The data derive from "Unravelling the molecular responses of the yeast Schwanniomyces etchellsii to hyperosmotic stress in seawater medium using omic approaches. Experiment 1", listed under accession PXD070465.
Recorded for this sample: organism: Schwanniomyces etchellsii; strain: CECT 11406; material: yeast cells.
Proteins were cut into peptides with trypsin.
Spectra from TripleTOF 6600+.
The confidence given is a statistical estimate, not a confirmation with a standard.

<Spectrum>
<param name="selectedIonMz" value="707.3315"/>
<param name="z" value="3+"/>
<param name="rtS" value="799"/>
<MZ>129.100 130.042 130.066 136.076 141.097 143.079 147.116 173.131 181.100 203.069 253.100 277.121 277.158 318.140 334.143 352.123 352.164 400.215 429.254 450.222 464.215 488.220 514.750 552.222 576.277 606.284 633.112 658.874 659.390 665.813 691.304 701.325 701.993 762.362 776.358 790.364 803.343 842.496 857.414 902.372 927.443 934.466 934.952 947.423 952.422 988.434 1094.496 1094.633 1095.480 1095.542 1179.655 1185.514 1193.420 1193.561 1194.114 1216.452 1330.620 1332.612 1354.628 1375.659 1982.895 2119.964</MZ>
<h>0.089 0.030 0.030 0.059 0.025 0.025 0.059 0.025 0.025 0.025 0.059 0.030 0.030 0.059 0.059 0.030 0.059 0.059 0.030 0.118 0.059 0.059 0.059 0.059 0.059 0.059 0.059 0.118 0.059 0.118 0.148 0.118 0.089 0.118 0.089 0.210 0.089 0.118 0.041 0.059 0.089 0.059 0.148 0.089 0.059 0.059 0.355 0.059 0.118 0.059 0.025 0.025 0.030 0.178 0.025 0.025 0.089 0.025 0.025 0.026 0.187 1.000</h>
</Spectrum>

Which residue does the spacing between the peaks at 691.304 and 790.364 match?
The peaks are 99.060 apart, matching valine (V) with residue mass 99.068.

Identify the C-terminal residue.
K, that is, lysine.

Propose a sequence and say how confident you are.
HDVMAHVHVFGNTC(+57.02)PEAAK - 0.99

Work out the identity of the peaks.
352.164,b3
400.215,y4-H2O
464.215,b8^2
665.813,y12^2
691.304,b6
701.325,p-H2O^3
776.358,y7
790.364,b7
803.343,b14^2
927.443,b8
934.466,y17^2
947.423,y9
1094.496,y10
1193.561,y11
1330.620,y12
1982.895,y18

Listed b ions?
b3, b6, b7, b8 and b14.

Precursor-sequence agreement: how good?
The theoretical value, m/z 707.3315, yields a relative error of 0.0 ppm.